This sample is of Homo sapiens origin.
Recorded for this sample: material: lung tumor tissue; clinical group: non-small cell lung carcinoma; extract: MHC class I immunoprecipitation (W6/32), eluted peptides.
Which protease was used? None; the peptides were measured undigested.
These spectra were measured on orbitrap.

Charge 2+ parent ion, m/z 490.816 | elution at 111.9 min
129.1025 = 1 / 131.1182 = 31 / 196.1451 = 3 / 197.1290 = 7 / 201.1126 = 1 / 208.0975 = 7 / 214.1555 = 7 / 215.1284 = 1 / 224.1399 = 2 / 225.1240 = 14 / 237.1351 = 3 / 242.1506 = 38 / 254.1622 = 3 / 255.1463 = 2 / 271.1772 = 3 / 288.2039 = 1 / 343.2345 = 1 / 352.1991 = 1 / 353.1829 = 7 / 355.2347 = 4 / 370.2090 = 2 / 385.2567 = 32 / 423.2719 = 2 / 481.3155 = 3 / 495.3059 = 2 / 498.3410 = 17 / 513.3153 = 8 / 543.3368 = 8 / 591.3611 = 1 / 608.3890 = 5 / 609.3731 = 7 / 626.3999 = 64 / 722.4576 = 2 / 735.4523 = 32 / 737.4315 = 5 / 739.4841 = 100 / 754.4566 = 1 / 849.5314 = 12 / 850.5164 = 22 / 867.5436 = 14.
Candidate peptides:
1. LQLQIPRI - likely, 75%
2. LQLQLPRL - long shot, 25%
Mass alone cannot separate the I and L versions.
Precursor neutral mass: 979.617 Da
Assigned peaks (top candidate):
129.1025 = 1 "unknown" / 131.1182 = 31 "unknown" / 196.1451 = 3 "unknown" / 197.1290 = 7 "unknown" / 201.1126 = 1 "unknown" / 208.0975 = 7 "unknown" / 214.1555 = 7 "a2" / 215.1284 = 1 "unknown" / 224.1399 = 2 "b2-H2O" / 225.1240 = 14 "b2-NH3" / 237.1351 = 3 "unknown" / 242.1506 = 38 "b2" / 254.1622 = 3 "internal-PR" / 255.1463 = 2 "unknown" / 271.1772 = 3 "y2-NH3" / 288.2039 = 1 "y2" / 343.2345 = 1 "unknown" / 352.1991 = 1 "unknown" / 353.1829 = 7 "unknown" / 355.2347 = 4 "b3" / 370.2090 = 2 "internal-QLQ" / 385.2567 = 32 "y3" / 423.2719 = 2 "unknown" / 481.3155 = 3 "y4-NH3" / 495.3059 = 2 "internal-QIPR" / 498.3410 = 17 "y4" / 513.3153 = 8 "unknown" / 543.3368 = 8 "unknown" / 591.3611 = 1 "unknown" / 608.3890 = 5 "unknown" / 609.3731 = 7 "y5-NH3" / 626.3999 = 64 "y5" / 722.4576 = 2 "y6-NH3" / 735.4523 = 32 "unknown" / 737.4315 = 5 "unknown" / 739.4841 = 100 "y6" / 754.4566 = 1 "unknown" / 849.5314 = 12 "b7" / 850.5164 = 22 "y7-NH3" / 867.5436 = 14 "y7".